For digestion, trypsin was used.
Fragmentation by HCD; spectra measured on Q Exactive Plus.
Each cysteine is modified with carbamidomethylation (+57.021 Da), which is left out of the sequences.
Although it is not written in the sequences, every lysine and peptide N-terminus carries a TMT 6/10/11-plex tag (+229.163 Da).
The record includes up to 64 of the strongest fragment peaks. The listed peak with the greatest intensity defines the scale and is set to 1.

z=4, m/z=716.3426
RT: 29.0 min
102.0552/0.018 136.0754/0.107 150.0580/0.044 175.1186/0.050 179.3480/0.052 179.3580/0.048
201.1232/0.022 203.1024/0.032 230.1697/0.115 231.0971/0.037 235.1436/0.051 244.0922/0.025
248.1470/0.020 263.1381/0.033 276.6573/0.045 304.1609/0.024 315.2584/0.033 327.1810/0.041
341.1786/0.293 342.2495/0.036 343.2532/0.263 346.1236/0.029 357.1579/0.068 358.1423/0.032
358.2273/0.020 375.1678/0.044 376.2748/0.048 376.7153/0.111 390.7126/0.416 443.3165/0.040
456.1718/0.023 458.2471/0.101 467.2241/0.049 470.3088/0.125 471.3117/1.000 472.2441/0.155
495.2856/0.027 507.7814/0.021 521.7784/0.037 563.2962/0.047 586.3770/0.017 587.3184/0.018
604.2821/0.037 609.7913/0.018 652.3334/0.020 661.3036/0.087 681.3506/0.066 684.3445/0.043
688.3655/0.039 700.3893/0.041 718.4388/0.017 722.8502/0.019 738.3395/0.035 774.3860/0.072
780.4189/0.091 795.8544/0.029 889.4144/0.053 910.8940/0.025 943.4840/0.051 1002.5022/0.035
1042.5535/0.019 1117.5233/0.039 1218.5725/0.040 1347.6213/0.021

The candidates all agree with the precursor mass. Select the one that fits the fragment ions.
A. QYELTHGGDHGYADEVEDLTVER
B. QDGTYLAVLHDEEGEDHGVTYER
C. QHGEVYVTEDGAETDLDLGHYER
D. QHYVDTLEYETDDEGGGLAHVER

Choice C, QHGEVYVTEDGAETDLDLGHYER.

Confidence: 99%
Ion assignments: imm(E) (102.0552), imm(Y) (136.0754), y1 (175.1186), int VT (201.1232), int TE-CO (203.1024), cleaved tag (230.1697), int TE (231.0971), int VY-CO (235.1436), int DGA (244.0922), b2++ (248.1470), int VY (263.1381), b3++ (276.6573), y2 (304.1609), b4++ (341.1786), int TED (346.1236), b1 (358.2273), b5++ (390.7126), y3 (467.2241), b6++ (472.2441), b2 (495.2856), b7++ (521.7784), b8-H2O++ (563.2962), y4 (604.2821), y10++ (609.7913), y5 (661.3036), b4 (681.3506), b11++ (722.8502), y13++ (738.3395), y6 (774.3860), b5 (780.4189), y14++ (795.8544), y7 (889.4144), y16++ (910.8940), b6 (943.4840), y8 (1002.5022), b7 (1042.5535), y9 (1117.5233), y10 (1218.5725), y11 (1347.6213)